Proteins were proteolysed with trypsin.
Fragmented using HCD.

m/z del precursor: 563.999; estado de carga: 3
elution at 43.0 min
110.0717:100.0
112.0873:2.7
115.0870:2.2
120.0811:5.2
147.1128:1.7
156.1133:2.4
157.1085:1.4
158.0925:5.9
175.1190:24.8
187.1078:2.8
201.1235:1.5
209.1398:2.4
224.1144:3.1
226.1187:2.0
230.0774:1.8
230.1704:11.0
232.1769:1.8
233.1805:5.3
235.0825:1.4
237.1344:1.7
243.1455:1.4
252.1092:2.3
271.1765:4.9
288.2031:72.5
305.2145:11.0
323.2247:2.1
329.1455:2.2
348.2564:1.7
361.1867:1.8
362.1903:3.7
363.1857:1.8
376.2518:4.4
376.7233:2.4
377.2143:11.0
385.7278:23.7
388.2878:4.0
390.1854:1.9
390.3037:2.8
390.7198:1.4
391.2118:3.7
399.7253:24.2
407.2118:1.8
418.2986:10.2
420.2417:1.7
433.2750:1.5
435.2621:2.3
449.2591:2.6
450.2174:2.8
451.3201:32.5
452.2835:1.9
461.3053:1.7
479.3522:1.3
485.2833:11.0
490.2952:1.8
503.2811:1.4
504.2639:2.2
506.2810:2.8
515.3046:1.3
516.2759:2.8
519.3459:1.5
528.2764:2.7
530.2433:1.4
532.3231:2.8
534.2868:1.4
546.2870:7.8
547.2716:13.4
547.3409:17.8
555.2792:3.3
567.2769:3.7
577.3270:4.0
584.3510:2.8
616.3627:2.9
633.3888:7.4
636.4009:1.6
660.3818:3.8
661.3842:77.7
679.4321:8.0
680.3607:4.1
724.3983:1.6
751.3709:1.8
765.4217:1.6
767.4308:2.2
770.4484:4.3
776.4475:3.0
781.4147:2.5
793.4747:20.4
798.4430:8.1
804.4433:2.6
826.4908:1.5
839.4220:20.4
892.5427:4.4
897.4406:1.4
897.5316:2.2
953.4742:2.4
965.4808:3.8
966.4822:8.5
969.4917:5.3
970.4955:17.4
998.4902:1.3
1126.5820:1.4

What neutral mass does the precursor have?
Neutral mass: 1688.975 Da; formula: (m/z − 1.00728) × 3.

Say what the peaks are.
immonium H (110.0717); internal-HV-CO (209.1398); internal-NH-CO (224.1144); internal-ND (230.0774); internal-HV (237.1344); internal-NH (252.1092); intact tag (305.2145); internal-VND (329.1455); a1 (390.3037); b4-H2O 2+ (390.7198); b4-NH3 2+ (391.2118); b4 2+ (399.7253); b1 (418.2986); b5 2+ (449.2591); y1 (451.3201); b6 2+ (506.2810); y6 2+ (515.3046); a2 (519.3459); b2 (547.3409); b7-NH3 2+ (555.2792); a3 (633.3888); b3 (661.3842); y3 (679.4321); a4 (770.4484); y4-NH3 (776.4475); b4-NH3 (781.4147); y4 (793.4747); b4 (798.4430); y5 (892.5427); b7 (1126.5820)

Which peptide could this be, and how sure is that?
[+304.2071]-LENHVNDIK[+304.2071] (near certain, 99%)

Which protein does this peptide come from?
Nesprin-2 (SYNE2, Q8WXH0, Homo sapiens), residues 1180 to 1188.

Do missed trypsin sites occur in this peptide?
The peptide contains none.

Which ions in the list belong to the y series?
y1, y3, y4, y5 and y6.